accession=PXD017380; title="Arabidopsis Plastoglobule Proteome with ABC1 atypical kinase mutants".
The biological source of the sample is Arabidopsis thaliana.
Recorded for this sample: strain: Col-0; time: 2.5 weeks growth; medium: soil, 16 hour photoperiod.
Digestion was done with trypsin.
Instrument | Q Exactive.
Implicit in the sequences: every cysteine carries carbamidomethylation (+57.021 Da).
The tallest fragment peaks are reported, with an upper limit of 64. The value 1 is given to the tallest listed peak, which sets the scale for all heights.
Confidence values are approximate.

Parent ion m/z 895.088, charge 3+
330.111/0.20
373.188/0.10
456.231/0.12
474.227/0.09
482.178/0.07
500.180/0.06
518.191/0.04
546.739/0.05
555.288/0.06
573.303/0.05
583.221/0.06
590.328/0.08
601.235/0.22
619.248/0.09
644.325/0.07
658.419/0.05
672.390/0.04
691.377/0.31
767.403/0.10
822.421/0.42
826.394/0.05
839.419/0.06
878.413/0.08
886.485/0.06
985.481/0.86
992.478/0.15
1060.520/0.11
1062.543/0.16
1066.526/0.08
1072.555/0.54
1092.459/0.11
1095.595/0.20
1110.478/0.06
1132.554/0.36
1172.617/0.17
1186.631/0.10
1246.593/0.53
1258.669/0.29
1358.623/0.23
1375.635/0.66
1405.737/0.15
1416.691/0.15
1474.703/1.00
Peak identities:
- y5+, 590.328
- y6+, 691.377
- y7+, 822.421
- y8+, 985.481
- y9+, 1132.554
- y10+, 1246.593
- y11+, 1375.635
- y12+, 1474.703
- b10+, 1110.478
- y5-NH3+, 573.303
- b3-H2O+, 330.111
- b5-H2O+, 518.191
- b6-H2O+, 619.248
- int PFQ, 373.188
Leading candidate: EAM(+15.99)STTPFQTVVENFYMTNSITR, probability 0.90
PTMs: oxidation on M3; Molecular formula: C116H179N29O40S2; Calculated mass: 2682.2306 Da; Cleavages seen: 9 of 22; Protein match: NADH dehydrogenase [ubiquinone] iron-sulfur protein 1, mitochondrial (EMB1467, Q9FGI6); Species: Arabidopsis thaliana; Neutral mass: 2682.242 Da; Residues whose order the peaks leave open: E1-T10, N19-R23
Probably mixed in: VGVQFYHDLIDELLK, charge 2, m/z 894.98; its peaks: b10+ 1172.617, y10+ 1258.669, y11+ 1405.737, b12+ 1416.691